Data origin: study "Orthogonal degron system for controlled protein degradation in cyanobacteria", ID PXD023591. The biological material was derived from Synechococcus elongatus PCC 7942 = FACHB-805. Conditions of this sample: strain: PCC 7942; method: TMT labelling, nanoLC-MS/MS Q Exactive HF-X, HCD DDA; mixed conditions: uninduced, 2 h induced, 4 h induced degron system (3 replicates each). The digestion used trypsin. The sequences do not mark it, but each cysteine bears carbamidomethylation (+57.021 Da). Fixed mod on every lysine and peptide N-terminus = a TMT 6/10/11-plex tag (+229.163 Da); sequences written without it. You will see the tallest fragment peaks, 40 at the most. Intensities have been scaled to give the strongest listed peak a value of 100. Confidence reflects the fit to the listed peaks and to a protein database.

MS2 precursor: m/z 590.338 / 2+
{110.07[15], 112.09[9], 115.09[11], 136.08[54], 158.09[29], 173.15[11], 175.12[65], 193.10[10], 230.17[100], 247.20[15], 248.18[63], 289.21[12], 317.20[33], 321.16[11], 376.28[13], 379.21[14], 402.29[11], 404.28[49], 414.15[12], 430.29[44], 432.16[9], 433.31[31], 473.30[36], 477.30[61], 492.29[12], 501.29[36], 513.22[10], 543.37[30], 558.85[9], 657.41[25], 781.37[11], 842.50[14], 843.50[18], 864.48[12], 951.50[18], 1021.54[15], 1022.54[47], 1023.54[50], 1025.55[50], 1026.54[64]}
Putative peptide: SLLNQGYR
Reliability: 0.99
Next best: none close
Modified residues: only the fixed ones
Elemental formula: C49[13C]4H87N14[15N]O15
Matched intensity: 38%
Backbone bonds with an ion: 6 of 7
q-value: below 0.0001
Observed mass: 1178.661 Da
Order taken from the database: Q5-G6
Peaks accounted for: 112.09 = imm(R-NH3), 136.08 = imm(Y), 158.09 = y1-NH3, 175.12 = y1, 230.17 = tag ion, 289.21 = a1, 317.20 = b1, 321.16 = y2-NH3, 402.29 = a2, 430.29 = b2, 543.37 = b3, 657.41 = b4, 842.50 = b6